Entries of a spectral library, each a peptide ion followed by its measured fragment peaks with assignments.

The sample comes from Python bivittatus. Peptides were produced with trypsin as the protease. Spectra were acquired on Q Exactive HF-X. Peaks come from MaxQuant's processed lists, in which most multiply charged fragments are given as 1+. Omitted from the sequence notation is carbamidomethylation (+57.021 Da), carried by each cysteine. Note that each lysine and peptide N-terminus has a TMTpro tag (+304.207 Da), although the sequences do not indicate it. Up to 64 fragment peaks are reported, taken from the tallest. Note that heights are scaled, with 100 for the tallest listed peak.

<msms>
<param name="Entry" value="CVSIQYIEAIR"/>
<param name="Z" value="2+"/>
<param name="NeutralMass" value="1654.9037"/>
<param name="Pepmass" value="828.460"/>
<mz_array>110.072 116.071 120.081 136.076 157.134 158.092 175.119 230.170 232.177 233.180 242.150 271.177 288.203 305.214 314.171 317.171 323.225 342.213 359.240 373.713 374.236 388.288 434.257 437.250 446.748 447.289 451.320 465.245 488.283 536.319 564.314 601.368 633.336 651.346 736.434 746.419 764.430 875.466 892.489 1005.573 1027.557 1055.552 1092.606 1168.640 1191.674 1297.680 1351.706 1368.718 1423.738 1426.749 1464.748 1477.747 1482.767 1494.773 1499.790 1523.770 1526.779 1637.976 1655.911</mz_array>
<intensity_array>2.3 1.2 1.4 5.4 1.1 2.4 15.6 6.7 1.4 2.9 1.1 1.5 2.4 4.6 1.1 1.1 2.3 1.9 10.5 2.4 1.2 1.0 1.1 2.9 1.6 1.1 4.3 7.5 2.2 1.9 4.4 2.7 2.3 6.7 1.1 1.1 8.0 1.1 14.3 2.7 1.1 10.1 8.8 1.8 7.7 2.6 3.7 1.6 2.6 5.0 1.0 6.7 10.2 51.1 100.0 3.9 5.1 1.4 75.9</intensity_array>
<ann>"" "" "" "imm. Y" "" "y1-NH3+" "y1+" "" "" "" "" "y2-NH3+" "y2+" "whole tag" "int IEA" "" "" "y3-NH3+" "y3+" "y6-H2O++" "" "" "" "a1+" "y7++" "" "" "b1+" "y4+" "a2+" "b2+" "y5+" "b3-H2O+" "b3+" "a4+" "b4-H2O+" "b4+" "b5-NH3+" "b5+" "y8+" "a6+" "b6+" "y9+" "b7+" "y10+" "b8+" "" "b9+" "" "" "" "" "" "" "" "" "" "" "parent+"</ann>
</msms>
Est. probability: 0.99

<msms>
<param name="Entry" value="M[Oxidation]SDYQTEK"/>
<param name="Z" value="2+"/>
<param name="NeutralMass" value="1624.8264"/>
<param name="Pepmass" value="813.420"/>
<mz_array>179.170 230.170 232.177 233.180 276.216 305.214 360.258 388.251 388.288 420.241 421.273 451.320 452.249 475.284 549.284 580.362 590.310 654.309 681.410 699.363 735.418 753.373 772.416 792.441 804.421 809.468 817.369 853.435 881.432 945.429 972.532 982.478 1046.481 1076.590 1087.558 1093.506 1111.521 1129.534 1174.591 1175.506 1182.560 1241.557 1257.628 1321.626 1329.664 1332.671 1383.682 1386.688 1387.697 1400.697 1405.713 1429.688 1447.681 1449.678 1452.706 1464.697 1468.711 1469.717 1476.780 1517.810 1544.814 1561.834 1610.807 1625.832</mz_array>
<intensity_array>1.5 8.5 2.9 6.6 6.0 7.3 1.2 4.7 2.7 2.5 2.1 14.6 3.9 1.2 2.7 6.5 13.3 5.3 10.2 1.1 1.1 3.9 3.3 1.1 2.2 4.5 1.8 1.1 7.5 3.1 12.5 3.0 1.2 3.4 4.3 1.3 6.6 1.9 6.6 1.8 3.2 1.1 3.3 1.4 2.8 3.6 7.5 1.6 3.8 50.2 41.7 1.4 2.1 2.0 1.8 16.3 3.7 10.8 1.3 3.2 3.3 100.0 2.4 35.6</intensity_array>
<ann>"" "" "" "" "" "whole tag" "" "" "" "" "" "y1+" "b1+" "b2-CH4SO+" "" "y2+" "b3-CH4SO+" "b3+" "y3+" "" "" "b4-CH4SO+" "" "y4-NH3+" "parent-H2O++" "y4+" "b4+" "" "b5-CH4SO+" "b5+" "y5+" "b6-CH4SO+" "b6+" "" "y6+" "" "b7-CH4SO+" "" "y7+" "" "" "" "" "" "" "" "" "" "" "" "" "" "" "" "" "" "" "" "" "" "" "" "" "parent+"</ann>
</msms>
Est. probability: 0.99

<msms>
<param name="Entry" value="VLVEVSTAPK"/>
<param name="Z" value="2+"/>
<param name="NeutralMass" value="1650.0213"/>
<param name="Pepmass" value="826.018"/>
<mz_array>110.072 179.170 230.170 232.177 233.180 248.194 304.230 305.214 319.210 323.225 342.201 376.288 387.236 388.235 388.288 391.248 393.253 403.279 404.283 441.270 451.320 489.371 517.367 547.371 548.373 588.440 601.399 616.435 619.409 717.482 720.457 745.478 807.489 816.553 844.546 903.582 906.558 913.568 931.579 988.596 996.604 1004.630 1014.615 1017.588 1032.627 1035.599 1059.635 1075.668 1085.653 1103.662 1134.669 1247.753 1346.818 1418.853 1421.866 1472.876 1477.890 1489.889 1494.906 1633.018 1651.027</mz_array>
<intensity_array>1.3 1.2 11.9 2.3 5.0 1.0 1.2 12.9 1.0 1.3 1.8 14.6 1.4 2.0 4.0 1.4 2.1 1.1 46.9 1.2 9.5 2.0 33.7 1.9 100.0 3.8 1.1 27.4 17.8 2.6 9.5 37.3 22.6 3.1 25.3 1.3 10.7 3.8 12.9 1.1 2.6 1.2 15.6 2.6 7.2 10.9 1.9 2.0 19.3 11.7 7.4 9.8 2.6 1.4 1.9 1.9 1.3 19.6 34.1 3.1 72.8</intensity_array>
<ann>"" "" "" "" "" "" "" "whole tag" "" "" "int LVE" "a1+" "" "" "" "" "" "" "b1+" "int LVEV" "y1+" "a2+" "b2+" "" "y2+" "a3+" "y3-H2O+" "b3+" "y3+" "a4+" "y4+" "b4+" "y5+" "a5+" "b5+" "a6+" "y6+" "b6-H2O+" "b6+" "" "" "a7+" "b7-H2O+" "y7-H2O+" "b7+" "y7+" "" "a8+" "b8-H2O+" "b8+" "y8+" "y9+" "" "" "" "" "" "" "" "" "parent+"</ann>
</msms>
Est. probability: 0.99